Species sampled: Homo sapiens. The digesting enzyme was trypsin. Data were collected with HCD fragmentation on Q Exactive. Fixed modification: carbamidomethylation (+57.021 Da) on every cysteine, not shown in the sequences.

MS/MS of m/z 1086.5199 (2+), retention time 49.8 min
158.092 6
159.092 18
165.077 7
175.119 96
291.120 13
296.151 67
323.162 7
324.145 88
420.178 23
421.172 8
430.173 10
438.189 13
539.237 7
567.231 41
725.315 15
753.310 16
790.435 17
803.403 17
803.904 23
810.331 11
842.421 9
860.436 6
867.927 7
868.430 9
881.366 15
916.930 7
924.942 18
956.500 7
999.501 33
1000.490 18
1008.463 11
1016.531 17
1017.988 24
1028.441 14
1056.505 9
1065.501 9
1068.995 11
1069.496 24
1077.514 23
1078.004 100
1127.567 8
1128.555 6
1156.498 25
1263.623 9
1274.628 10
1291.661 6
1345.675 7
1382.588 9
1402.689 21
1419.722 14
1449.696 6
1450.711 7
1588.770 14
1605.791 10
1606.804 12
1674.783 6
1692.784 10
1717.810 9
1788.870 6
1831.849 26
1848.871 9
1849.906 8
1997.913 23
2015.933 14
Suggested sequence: HWNEWGAFQPQ(+0.98)MQSLRR
Reliability: 95%
Other possibilities: none close
Modified residues: deamidation on Q11
Molecular formula: C97H138N30O26S
Calculated mass: 2171.0119 Da
Intensity explained: 81%
Cleavages seen: 11 of 16
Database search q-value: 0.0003
Protein match: Beta-crystallin B1 (CRYBB1, P53674)
Protein positions: 215-231
Stretches of unproven order: P10-Q11, M12-R16
Peaks accounted for: 158.092 -> y1-NH3; 159.092 -> Imm-W; 175.119 -> y1; 296.151 -> a2; 324.145 -> b2; 420.178 -> b3-H2O; 430.173 -> int(WNE); 438.189 -> b3; 539.237 -> a4; 567.231 -> b4; 725.315 -> a5; 753.310 -> b5; 790.435 -> y6; 803.403 -> y13++; 803.904 -> y13++ isotope; 810.331 -> b6; 867.927 -> y14++; 868.430 -> y14++ isotope; 881.366 -> b7; 924.942 -> y15++; 999.501 -> y8-NH3; 1016.531 -> y8; 1017.988 -> y16++; 1028.441 -> b8; 1077.514 -> precursor-H2O++; 1078.004 -> precursor-NH3++; 1127.567 -> y9-NH3; 1156.498 -> b9; 1274.628 -> y10-NH3; 1291.661 -> y10; 1345.675 -> y11-NH3; 1382.588 -> b11; 1402.689 -> y12-NH3; 1419.722 -> y12; 1588.770 -> y13-NH3; 1605.791 -> y13; 1606.804 -> y13 isotope; 1717.810 -> y14-NH3; 1831.849 -> y15-NH3; 1848.871 -> y15; 1997.913 -> b16